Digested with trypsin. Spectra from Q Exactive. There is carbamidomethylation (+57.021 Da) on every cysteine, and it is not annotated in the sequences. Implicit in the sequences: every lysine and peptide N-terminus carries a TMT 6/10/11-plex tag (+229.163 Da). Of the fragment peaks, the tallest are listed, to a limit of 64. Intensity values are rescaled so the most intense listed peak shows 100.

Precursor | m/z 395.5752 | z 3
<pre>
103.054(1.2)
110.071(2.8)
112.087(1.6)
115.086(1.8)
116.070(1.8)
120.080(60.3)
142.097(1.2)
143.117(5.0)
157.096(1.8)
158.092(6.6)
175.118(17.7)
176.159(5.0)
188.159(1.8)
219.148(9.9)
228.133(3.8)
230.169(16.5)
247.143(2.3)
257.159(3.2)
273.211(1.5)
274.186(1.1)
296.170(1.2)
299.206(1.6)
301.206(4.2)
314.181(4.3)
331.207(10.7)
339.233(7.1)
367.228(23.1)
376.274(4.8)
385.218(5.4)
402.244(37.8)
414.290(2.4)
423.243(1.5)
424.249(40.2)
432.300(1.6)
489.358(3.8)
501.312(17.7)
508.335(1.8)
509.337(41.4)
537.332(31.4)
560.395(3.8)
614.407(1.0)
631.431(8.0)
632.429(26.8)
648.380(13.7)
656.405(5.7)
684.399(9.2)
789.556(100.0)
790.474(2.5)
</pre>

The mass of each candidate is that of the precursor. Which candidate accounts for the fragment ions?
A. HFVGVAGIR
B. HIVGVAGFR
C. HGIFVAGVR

Select C (HGIFVAGVR). Matched ions (b and y): 2 for A, 2 for B and 10 for C.

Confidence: almost certain, 99%
Marked peaks:
110.071  immonium H
112.087  immonium R-NH3
120.080  immonium F
157.096  GV internal
158.092  y1-NH3
175.118  y1
219.148  FV-CO internal
228.133  VAG internal
230.169  intact tag
247.143  FV internal
257.159  y2-NH3
274.186  y2
314.181  y3-NH3
331.207  y3
339.233  a1
367.228  b1
385.218  y4-NH3
402.244  y4
424.249  b2
501.312  y5
509.337  a3
537.332  b3
648.380  y6
656.405  a4
684.399  b4